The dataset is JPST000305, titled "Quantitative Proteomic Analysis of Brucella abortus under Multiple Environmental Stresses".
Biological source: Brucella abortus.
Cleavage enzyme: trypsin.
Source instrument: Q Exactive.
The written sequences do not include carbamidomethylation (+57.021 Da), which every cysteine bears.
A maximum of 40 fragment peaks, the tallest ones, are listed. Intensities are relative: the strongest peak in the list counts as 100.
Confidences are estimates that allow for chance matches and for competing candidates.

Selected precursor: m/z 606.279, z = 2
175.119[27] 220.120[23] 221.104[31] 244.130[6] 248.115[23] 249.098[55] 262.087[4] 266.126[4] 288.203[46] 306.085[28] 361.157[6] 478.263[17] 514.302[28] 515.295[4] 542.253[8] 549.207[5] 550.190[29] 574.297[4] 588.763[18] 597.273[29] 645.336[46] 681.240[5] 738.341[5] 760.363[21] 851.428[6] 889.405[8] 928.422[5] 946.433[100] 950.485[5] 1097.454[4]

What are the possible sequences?
QHGEDMPEIR 0.99

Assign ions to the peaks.
175.119  y1
248.115  b2-H2O
249.098  b2-NH3
266.126  b2
288.203  y2
514.302  y4
542.253  y9++
549.207  b5-H2O
550.190  b5-NH3
597.273  precursor-H2O++
645.336  y5
681.240  b6-NH3
760.363  y6
889.405  y7
928.422  y8-H2O
946.433  y8

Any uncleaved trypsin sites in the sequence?
Zero.

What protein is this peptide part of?
Probable phosphoketolase (BAB2_0836, Q2YK44), residues 772 to 781.

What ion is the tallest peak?
m/z 946.433 represents y8, namely the last 8 residues (GEDMPEIR), charge 1+.

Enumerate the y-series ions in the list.
y1, y2, y4, y5, y6, y7, y8 and y9.